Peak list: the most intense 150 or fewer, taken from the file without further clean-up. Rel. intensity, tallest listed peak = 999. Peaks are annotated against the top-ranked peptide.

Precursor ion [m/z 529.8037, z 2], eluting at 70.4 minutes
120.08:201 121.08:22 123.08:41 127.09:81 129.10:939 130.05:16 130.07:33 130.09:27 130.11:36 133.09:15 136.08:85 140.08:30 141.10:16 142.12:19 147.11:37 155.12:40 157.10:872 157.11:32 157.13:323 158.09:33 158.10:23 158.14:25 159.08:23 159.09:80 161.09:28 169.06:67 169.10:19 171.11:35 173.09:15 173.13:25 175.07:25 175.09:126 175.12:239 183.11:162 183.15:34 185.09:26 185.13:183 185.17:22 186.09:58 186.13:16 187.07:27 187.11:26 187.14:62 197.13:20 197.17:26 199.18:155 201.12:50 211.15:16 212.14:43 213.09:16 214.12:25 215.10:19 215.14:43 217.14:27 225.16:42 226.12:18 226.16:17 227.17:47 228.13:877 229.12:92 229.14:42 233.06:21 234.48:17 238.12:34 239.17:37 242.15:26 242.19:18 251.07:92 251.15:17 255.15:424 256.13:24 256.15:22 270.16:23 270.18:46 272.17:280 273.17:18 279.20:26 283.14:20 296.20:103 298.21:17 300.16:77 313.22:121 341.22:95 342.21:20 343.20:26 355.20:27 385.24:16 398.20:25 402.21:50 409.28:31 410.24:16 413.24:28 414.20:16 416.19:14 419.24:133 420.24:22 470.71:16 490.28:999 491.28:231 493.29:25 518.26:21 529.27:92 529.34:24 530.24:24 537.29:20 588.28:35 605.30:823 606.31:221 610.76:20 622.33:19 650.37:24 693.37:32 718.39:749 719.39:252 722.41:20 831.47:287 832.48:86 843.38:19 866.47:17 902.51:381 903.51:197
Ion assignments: 175.12 is y1 +R | 272.17 is y2 +P | 419.24 is y3 +F | 490.28 is y4 +A | 605.30 is y5 +D | 718.39 is y6 +L | 831.47 is y7 +L | 902.51 is y8 +A | 157.10 is b2 +GV | 228.13 is b3 +A | 341.22 is b4 +L | 157.11 is y1-H2O | 158.09 is y1-NH3 | 255.15 is y2-NH3 | 402.21 is y3-NH3 | 588.28 is y5-NH3 | 129.10 is a2 | 313.22 is a4 | 157.13 is int. AL-CO | 159.08 is int. DA-CO | 171.11 is int. VA | 185.13 is int. AL | 187.07 is int. DA | 199.18 is int. LL-CO | 201.12 is int. LD-CO | 227.17 is int. LL | 229.12 is int. LD | 298.21 is int. ALL | 300.16 is int. LDA | 413.24 is int. ALLD | 120.08 is Imm-F | 121.08 is Imm-F iso1 | 158.14 is int. AL-CO iso1 | 186.13 is int. AL iso1 | 229.14 is b3 iso1 | 256.15 is y2-NH3 iso1 | 273.17 is y2 iso1 | 420.24 is y3 iso1 | 491.28 is y4 iso1 | 606.31 is y5 iso1 | 719.39 is y6 iso1 | 903.51 is y8 iso1
Ranking:
1. GVALLDAFPR [very strong]
Elemental formula: C49H79N13O13; Calculated monoisotopic mass: 1057.5920 Da; Precursor mass error: +0.8 ppm; Share of listed intensity explained: 78%; Bonds covered: 8 of 9; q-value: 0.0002; Protein match: Choline/carnitine acyltransferase domain-containing protein (PTSG_05934, F2UD75); Precursor neutral mass: 1057.593 Da

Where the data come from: The proteins had been digested by trypsin.